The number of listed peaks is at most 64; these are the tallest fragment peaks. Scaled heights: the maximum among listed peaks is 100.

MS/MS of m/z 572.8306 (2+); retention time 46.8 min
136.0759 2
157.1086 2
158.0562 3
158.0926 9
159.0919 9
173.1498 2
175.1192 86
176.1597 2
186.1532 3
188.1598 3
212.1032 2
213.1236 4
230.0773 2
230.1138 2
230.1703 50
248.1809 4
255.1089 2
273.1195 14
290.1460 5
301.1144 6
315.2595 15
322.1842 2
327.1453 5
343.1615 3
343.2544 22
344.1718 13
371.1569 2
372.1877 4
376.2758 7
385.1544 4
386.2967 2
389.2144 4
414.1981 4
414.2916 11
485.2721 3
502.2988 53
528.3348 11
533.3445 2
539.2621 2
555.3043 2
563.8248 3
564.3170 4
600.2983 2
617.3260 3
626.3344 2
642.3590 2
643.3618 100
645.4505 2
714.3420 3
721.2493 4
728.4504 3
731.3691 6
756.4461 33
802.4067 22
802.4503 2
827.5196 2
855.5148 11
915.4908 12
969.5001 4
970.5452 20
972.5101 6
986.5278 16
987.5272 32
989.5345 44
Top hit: [TMT6plex]-LANDLVDR
Certainty: almost certain
Molecular formula: C46[13C]4H86N13[15N]O16; Monoisotopic mass: 1143.6451 Da; Mass error: +1.4 ppm; Intensity explained: 72%; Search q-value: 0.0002; Protein match: GIGYF family protein Gyf (Gyf, Q7KQM6); Taxon: Drosophila melanogaster; Precursor neutral mass: 1143.647 Da
Marked peaks: 157.1086 (y1-H2O) | 158.0926 (y1-NH3) | 175.1192 (y1) | 230.0773 (internal-ND) | 230.1703 (intact tag) | 273.1195 (y2-NH3) | 290.1460 (y2) | 301.1144 (internal-AND) | 315.2595 (a1) | 343.1615 (internal-NDL) | 343.2544 (b1) | 372.1877 (y3-NH3) | 386.2967 (a2) | 389.2144 (y3) | 414.1981 (internal-ANDL) | 414.2916 (b2) | 485.2721 (y4-NH3) | 502.2988 (y4) | 528.3348 (b3) | 563.8248 (parent-H2O++) | 564.3170 (parent-NH3++) | 600.2983 (y5-NH3) | 617.3260 (y5) | 626.3344 (b4-NH3) | 643.3618 (b4) | 714.3420 (y6-NH3) | 728.4504 (a5) | 731.3691 (y6) | 756.4461 (b5) | 802.4067 (y7) | 827.5196 (a6) | 855.5148 (b6) | 970.5452 (b7)

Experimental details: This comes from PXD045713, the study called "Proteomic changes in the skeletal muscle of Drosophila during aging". The sample analysed here came from Drosophila melanogaster. The sample: run type: fraction series; strain: w1118; material: thorax (skeletal muscle), male; mixed conditions: age 1 week and 8 weeks; fraction: 13. For digestion, trypsin was used. Measured on Orbitrap Fusion (HCD).